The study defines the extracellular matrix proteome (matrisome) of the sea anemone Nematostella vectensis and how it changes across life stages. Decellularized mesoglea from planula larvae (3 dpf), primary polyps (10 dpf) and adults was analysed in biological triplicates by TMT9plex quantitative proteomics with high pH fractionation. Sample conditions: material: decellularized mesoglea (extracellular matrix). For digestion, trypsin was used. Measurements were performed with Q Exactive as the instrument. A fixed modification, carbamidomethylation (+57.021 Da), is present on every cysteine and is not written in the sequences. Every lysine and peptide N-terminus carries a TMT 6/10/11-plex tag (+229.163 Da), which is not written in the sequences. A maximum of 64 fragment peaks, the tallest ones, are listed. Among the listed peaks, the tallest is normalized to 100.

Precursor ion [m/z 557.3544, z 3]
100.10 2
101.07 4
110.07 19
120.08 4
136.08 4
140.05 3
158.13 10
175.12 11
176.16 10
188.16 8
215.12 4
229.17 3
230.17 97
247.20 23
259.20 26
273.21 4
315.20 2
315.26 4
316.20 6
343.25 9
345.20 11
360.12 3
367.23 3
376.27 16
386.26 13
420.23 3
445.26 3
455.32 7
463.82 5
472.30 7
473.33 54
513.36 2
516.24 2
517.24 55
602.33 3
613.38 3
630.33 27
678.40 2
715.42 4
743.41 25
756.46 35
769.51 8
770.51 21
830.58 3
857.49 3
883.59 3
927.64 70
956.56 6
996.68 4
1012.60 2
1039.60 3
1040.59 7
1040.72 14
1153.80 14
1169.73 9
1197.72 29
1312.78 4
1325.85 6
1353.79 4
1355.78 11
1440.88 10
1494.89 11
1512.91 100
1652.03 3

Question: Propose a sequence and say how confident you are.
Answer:
1) DGDILPKPK, confident

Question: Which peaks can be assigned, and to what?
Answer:
  230.17 cleaved tag
  345.20 b1+
  376.27 y1+
  455.32 y2-H2O+
  473.33 y2+
  517.24 b3+
  602.33 a4+
  630.33 b4+
  715.42 a5+
  743.41 b5+
  830.58 y3+
  927.64 y4+
  1040.72 y5+
  1153.80 y6+
  1169.73 a7+
  1197.72 b7+
  1325.85 y8+

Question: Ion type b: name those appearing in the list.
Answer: b1, b3, b4, b5 and b7.

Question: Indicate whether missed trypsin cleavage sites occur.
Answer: Count: 0.

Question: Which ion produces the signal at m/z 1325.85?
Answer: m/z 1325.85 is y8+: the last 8 residues (GDILPKPK), charge 1+.

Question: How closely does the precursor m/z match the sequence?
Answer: The expected m/z is 557.3534, making the error +1.8 ppm.